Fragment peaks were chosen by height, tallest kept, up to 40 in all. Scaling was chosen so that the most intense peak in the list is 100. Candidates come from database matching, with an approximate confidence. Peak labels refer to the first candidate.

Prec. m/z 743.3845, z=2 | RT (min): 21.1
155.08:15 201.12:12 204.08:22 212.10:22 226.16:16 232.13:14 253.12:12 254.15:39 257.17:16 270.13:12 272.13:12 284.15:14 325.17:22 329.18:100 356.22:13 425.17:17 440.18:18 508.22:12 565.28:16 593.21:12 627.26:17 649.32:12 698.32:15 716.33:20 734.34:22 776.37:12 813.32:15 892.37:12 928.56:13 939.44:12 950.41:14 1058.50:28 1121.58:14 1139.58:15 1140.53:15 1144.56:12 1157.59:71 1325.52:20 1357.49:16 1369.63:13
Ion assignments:
232.13 y3 +GVG
329.18 y4 +P
734.34 b8
1058.50 b11 +PNL
1157.59 b12 +V
716.33 b8-H2O
1139.58 b12-H2O
Call: TSGQSTTAPNLVPGVG
Certainty: 90%
PTMs: none | Monoisotopic mass: 1484.7471 Da | Mass error: +5.0 ppm | Explained intensity: 34% | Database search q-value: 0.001 | Protein match: Ubiquilin-1 (UBQLN1, Q9UMX0) | Location: 353-368 | Taxon: Homo sapiens | Order not shown by the fragments: T1-A8, P9-L11, G14-G16

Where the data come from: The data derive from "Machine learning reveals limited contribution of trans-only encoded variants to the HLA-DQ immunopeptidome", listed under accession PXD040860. Species of origin: Homo sapiens. Conditions of this sample: run type: fraction series; strain: IHW09052; material: HLA-homozygous B lymphoblastoid cells; medium: RPMI with 15% fetal bovine serum and sodium pyruvate; extract: HLA-DQ-bound peptides (SPVL3 antibody affinity eluate); fraction: RP-HPLC fraction 20. The spectra come from peptides that were not subjected to protease digestion. Mass spectrometer: TripleTOF 5600.